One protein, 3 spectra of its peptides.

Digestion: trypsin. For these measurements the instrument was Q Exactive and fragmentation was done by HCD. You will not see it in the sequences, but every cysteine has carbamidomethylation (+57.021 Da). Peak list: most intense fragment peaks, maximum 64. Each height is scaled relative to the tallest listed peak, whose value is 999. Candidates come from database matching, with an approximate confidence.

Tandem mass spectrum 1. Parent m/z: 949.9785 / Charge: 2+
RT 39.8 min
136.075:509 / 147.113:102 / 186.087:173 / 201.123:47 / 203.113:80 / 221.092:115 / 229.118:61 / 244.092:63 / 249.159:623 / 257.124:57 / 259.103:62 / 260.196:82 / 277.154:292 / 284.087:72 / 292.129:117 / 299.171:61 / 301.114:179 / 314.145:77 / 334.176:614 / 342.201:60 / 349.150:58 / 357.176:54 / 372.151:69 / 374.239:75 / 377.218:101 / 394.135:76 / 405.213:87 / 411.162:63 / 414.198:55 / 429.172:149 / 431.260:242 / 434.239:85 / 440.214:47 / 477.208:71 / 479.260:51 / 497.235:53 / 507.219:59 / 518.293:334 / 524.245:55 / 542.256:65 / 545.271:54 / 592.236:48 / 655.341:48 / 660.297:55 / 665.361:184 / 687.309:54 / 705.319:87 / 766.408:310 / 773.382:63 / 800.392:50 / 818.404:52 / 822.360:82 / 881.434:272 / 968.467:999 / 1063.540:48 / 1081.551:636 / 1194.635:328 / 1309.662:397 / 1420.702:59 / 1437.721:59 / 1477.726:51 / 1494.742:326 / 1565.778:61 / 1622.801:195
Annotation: 147.11: y1; 260.20: y2; 374.24: y3; 431.26: y4; 518.29: y5; 665.36: y6; 766.41: y7; 881.43: y8; 968.47: y9; 1081.55: y10; 1194.64: y11; 1309.66: y12; 655.34: y12++; 1437.72: y13; 1494.74: y14; 1565.78: y15; 1622.80: y16; 277.15: b2; 334.18: b3; 405.21: b4; 705.32: b7; 818.40: b8; 1063.54: y10-H2O; 1420.70: y13-NH3; 1477.73: y14-NH3; 687.31: b7-H2O; 800.39: b8-H2O; 249.16: a2; 377.22: a4; 186.09: internal GQ; 201.12: internal LS; 221.09: internal YG; 229.12: internal DL; 244.09: internal QD; 257.12: internal AGQ; 259.10: internal SGN; 292.13: internal YGA; 301.11: internal GQD; 314.15: internal GAGQ; 342.20: internal DLL; 349.15: internal YGAG; 357.18: internal QDL; 372.15: internal AGQD; 414.20: internal GQDL; 136.08: imm. Y
Peptide call: LYGAGQDLLSDTFSGNIK - 99%

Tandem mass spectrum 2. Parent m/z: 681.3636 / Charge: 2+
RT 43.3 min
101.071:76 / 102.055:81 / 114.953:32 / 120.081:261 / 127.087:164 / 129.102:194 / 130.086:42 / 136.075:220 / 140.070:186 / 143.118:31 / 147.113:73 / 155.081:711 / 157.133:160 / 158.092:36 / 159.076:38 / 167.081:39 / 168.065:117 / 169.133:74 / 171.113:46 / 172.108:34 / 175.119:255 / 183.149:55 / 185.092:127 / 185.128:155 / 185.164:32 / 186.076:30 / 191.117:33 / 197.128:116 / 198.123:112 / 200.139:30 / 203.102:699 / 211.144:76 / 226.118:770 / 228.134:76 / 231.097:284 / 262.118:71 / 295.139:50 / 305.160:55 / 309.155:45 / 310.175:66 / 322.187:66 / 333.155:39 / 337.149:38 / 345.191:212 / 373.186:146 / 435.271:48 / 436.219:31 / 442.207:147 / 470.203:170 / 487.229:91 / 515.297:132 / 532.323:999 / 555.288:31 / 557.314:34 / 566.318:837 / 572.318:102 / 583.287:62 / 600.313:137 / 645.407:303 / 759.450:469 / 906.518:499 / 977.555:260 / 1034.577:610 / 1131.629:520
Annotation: 175.12: y1; 322.19: y2; 435.27: y3; 532.32: y4; 645.41: y5; 759.45: y6; 906.52: y7; 977.56: y8; 1034.58: y9; 1131.63: y10; 566.32: y10++; 231.10: b2; 158.09: y1-NH3; 305.16: y2-NH3; 515.30: y4-NH3; 203.10: a2; 127.09: internal PG-CO; 155.08: internal PG; 183.15: internal LP-CO; 200.14: internal NL-CO; 211.14: internal LP; 226.12: internal PGA; 228.13: internal NL; 262.12: internal FN; 333.16: internal AFN; 373.19: internal PGAF; 487.23: internal PGAFN; 600.31: internal PGAFNL; 102.06: imm. E; 120.08: imm. F
Peptide call: TEPGAFNLPLFR - 99%

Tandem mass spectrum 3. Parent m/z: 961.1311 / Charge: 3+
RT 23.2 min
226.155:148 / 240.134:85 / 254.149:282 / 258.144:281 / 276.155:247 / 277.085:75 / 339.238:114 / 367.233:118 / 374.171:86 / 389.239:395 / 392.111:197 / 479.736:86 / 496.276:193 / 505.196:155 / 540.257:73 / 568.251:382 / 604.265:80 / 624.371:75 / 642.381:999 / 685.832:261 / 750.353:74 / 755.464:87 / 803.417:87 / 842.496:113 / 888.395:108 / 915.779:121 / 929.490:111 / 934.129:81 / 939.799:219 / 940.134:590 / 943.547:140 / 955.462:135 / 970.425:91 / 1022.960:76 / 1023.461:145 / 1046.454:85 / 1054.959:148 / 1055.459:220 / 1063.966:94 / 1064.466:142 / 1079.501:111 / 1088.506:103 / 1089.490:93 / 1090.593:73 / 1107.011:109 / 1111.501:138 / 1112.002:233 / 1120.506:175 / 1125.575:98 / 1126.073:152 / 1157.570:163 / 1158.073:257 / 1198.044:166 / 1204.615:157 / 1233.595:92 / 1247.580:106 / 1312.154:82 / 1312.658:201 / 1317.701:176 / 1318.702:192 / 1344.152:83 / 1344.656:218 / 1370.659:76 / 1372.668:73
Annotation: 276.16: y2; 389.24: y3; 642.38: y6; 755.46: y7; 842.50: y8; 943.55: y9; 1157.57: y20++; 1344.15: y23++; 1372.67: y24++; 568.25: b5; 479.74: b8++; 1370.66: b12; 685.83: b12++; 750.35: b13++; 888.40: b15++; 1063.97: b18++; 1120.51: b19++; 258.14: y2-H2O; 624.37: y6-H2O; 1125.58: y20-CH4SO++; 1312.15: y23-CH4SO++; 1054.96: b18-H2O++; 1055.46: b18-NH3++; 1111.50: b19-H2O++; 1112.00: b19-NH3++; 540.26: a5; 939.80: parent-CH4SO+++; 955.46: parent-NH3+++; 254.15: internal PGV; 277.09: internal EM[+15.9949]; 367.23: internal LPGV; 374.17: internal PFE; 392.11: internal DEM[+15.9949]; 496.28: internal PGVLE; 940.13: parent-CH4SO+++ isotope; 1064.47: b18++ isotope; 1126.07: y20-CH4SO++ isotope; 1158.07: y20++ isotope; 1312.66: y23-CH4SO++ isotope; 1344.66: y23++ isotope
Peptide call: HGPFEPHRLPSDEM[+15.9949]EYTSLPGVLEK - 99%

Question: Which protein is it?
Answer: Fructose-1,6-bisphosphate aldolase/phosphatase (fbp, A0A7J4MVX9, Methanothermobacter thermautotrophicus).

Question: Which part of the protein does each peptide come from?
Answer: LYGAGQDLLSDTFSGNIK (89-106), TEPGAFNLPLFR (133-144), HGPFEPHRLPSDEMEYTSLPGVLEK (332-356).

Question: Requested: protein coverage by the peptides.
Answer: 55 of 365 amino acid residues (15%).